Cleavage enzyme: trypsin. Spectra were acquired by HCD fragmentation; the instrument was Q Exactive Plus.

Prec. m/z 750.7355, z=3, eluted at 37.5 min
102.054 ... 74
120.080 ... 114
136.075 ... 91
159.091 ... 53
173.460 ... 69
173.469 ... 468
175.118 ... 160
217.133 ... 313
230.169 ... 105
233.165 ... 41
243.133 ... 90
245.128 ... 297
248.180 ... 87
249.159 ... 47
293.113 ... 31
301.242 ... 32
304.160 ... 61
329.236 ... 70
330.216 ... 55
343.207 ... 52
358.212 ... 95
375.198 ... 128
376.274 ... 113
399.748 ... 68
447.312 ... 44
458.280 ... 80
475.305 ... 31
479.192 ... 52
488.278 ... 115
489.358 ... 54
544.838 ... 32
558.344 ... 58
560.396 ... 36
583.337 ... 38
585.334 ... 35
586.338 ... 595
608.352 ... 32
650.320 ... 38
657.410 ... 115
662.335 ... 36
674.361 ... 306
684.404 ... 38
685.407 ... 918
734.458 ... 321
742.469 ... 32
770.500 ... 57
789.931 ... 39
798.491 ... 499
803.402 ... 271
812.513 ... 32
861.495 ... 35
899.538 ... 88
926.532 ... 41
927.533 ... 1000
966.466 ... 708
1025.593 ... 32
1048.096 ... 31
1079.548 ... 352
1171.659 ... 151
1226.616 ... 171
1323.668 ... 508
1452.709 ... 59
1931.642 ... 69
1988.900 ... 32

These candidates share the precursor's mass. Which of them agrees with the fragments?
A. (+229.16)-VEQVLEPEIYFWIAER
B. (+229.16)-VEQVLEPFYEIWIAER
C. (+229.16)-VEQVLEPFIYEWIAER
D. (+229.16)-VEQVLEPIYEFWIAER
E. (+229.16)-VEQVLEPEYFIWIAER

The answer is C. Matched b and y ions per candidate: 15 for A, 17 for B, 19 for C, 15 for D and 15 for E.

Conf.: 99%
What each peak is: 102.054 [immonium E] | 120.080 [immonium F] | 136.075 [immonium Y] | 159.091 [immonium W] | 175.118 [y1] | 217.133 [int PF-CO] | 230.169 [intact tag] | 243.133 [int LE] | 245.128 [int PF] | 293.113 [int YE] | 301.242 [a1] | 304.160 [y2] | 329.236 [b1] | 358.212 [int PFI] | 375.198 [y3] | 458.280 [b2] | 479.192 [int YEW] | 488.278 [y4] | 558.344 [a3] | 586.338 [b3] | 650.320 [int PFIYE] | 657.410 [a4] | 662.335 [y10 2+] | 674.361 [y5] | 685.407 [b4] | 770.500 [a5] | 798.491 [b5] | 803.402 [y6] | 899.538 [a6] | 927.533 [b6] | 966.466 [y7] | 1079.548 [y8] | 1171.659 [b8] | 1226.616 [y9] | 1323.668 [y10] | 1452.709 [y11]